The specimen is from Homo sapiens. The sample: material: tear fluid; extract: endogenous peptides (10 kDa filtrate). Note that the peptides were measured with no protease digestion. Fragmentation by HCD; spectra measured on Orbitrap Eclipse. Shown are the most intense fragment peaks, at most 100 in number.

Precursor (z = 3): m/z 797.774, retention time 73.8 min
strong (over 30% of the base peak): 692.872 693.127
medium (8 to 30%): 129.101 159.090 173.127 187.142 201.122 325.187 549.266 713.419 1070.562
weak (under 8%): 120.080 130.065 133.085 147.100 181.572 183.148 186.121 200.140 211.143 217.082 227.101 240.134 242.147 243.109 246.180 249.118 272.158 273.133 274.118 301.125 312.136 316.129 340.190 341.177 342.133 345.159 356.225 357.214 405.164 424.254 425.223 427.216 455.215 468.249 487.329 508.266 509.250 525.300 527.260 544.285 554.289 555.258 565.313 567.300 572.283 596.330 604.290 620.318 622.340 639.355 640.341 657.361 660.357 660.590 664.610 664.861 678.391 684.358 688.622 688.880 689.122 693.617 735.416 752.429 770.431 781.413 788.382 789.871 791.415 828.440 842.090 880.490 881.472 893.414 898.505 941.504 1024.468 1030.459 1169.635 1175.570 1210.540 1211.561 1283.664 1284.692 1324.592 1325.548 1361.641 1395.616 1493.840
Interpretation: TINQSLLQPLNVEIDPEIQKV
How sure: 99%
Formula: C106H179N27O35
Calculated monoisotopic mass: 2390.3057 Da
Explained intensity: 16%
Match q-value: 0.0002
Source protein: Keratin, type II cytoskeletal 1 (KRT1, P04264)
Neutral mass: 2390.300 Da
Stretches of unproven order: T1-L6, P9-L10, E13-I14, P16-E17, I18-Q19, K20-V21
Labelled peaks:
246.180  y2 +KV
487.329  y4 +IQ
713.419  y6 +PE
357.214  y6++
828.440  y7 +D
1070.562  y9 +EI
1169.635  y10 +V
1283.664  y11 +N
1493.840  y13 +PL
657.361  b6
770.431  b7 +L
898.505  b8 +Q
639.355  b6-H2O
640.341  b6-NH3
752.429  b7-H2O
880.490  b8-H2O
881.472  b8-NH3
187.142  a2
Probably co-isolated: SLANWMC[Carbamidomethyl]LAKWES, charge 2, m/z 798.37; its peaks: b2 201.122, b3 272.158, y4 549.266, b5 572.283, y7 893.414, b10 1175.570, y9 1210.540, b11 1361.641, y11 1395.616